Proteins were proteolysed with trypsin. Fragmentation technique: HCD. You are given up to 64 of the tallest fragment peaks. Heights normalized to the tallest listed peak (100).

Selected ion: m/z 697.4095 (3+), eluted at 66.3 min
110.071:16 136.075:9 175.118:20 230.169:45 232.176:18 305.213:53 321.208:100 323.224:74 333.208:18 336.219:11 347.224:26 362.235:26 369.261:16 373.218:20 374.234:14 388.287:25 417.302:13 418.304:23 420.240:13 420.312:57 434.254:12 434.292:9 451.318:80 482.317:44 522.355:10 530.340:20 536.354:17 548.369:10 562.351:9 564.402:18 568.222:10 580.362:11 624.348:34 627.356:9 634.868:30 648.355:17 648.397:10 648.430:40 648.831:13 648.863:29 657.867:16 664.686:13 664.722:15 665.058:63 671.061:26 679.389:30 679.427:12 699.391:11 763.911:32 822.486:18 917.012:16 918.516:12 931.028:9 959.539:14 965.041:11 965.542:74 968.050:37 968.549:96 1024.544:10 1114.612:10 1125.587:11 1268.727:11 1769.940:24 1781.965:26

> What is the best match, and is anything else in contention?
[+304.2071]-K[+304.2071]VETSDEEIK[+304.2071]
Match confidence: confident, 99%

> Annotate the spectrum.
451.318 [y1], 305.213 [cleaved tag], 763.911 [b8^2], 634.868 [b6^2], 347.224 [y3^2], 822.486 [y4], 564.402 [y2], 369.261 [b1^2], 699.391 [b7^2], 1125.587 [y7], 1268.727 [b6], 1024.544 [y6], 434.292 [y1-NH3]

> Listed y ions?
y1, y2, y3, y4, y6 and y7.

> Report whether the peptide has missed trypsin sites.
1 (after K1).

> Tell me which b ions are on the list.
b1, b6, b7 and b8.

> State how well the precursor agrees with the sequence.
The expected m/z is 697.4102, making the error -1.0 ppm.